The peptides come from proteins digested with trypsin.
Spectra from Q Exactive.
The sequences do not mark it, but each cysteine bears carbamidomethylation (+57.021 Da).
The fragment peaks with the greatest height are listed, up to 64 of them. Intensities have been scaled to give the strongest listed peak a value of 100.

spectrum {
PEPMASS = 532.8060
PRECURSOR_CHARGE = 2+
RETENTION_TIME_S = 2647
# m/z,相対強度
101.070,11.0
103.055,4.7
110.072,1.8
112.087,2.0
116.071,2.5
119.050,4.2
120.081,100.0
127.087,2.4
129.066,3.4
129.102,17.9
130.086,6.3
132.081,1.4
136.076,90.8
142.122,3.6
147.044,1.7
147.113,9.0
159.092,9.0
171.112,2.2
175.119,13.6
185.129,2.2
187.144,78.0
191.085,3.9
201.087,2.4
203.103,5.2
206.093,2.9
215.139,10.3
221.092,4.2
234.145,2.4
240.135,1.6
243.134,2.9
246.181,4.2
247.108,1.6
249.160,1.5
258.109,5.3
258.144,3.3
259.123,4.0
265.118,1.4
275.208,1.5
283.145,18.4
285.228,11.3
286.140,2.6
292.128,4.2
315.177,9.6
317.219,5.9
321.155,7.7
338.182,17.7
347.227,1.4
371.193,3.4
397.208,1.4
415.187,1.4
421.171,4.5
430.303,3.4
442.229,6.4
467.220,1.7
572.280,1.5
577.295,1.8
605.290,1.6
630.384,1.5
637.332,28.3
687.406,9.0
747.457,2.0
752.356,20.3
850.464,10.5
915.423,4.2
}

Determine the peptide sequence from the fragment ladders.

The neutral mass is 1063.597 Da for the 2+ precursor at m/z 532.8060.

y series, reading in from the C-terminus, initial value water plus a proton (19.018):
y1 147.113: +128.095 = K
y2 246.181: +99.068 = V
y3 317.219: +71.038 = A
y4 430.303: +113.084 = L/I
y6 630.384: +200.081 = a gap (could be A + E, in either order)
y7 687.406: +57.022 = G
y8 850.464: +163.058 = Y
What is left from the last y ion to MH+: 214.14 = a gap (could be L/I + T, in either order)

So far the sequence reads [gap 214.14]YG[gap 200.081]LAVK, with masses in place of the unread parts. L stands for leucine or isoleucine, which have the same mass.

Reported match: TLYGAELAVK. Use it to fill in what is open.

- TL: calculated 214.132, observed 214.14
- AE: calculated 200.080, observed 200.081
The peptide's calculated mass is 1063.591 Da.

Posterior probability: 99%
What each peak is:
ion	m/z
Imm-Y	136.076
a2	187.144
y1-H2O	129.102
y8	850.464
b2	215.139
y7	687.406
y1	147.113
y1-NH3	130.086
y3	317.219
int. GAE	258.109
int. YGAE	421.171
int. YGA	292.128
y2	246.181
int. GAEL	371.193
y4	430.303
y6	630.384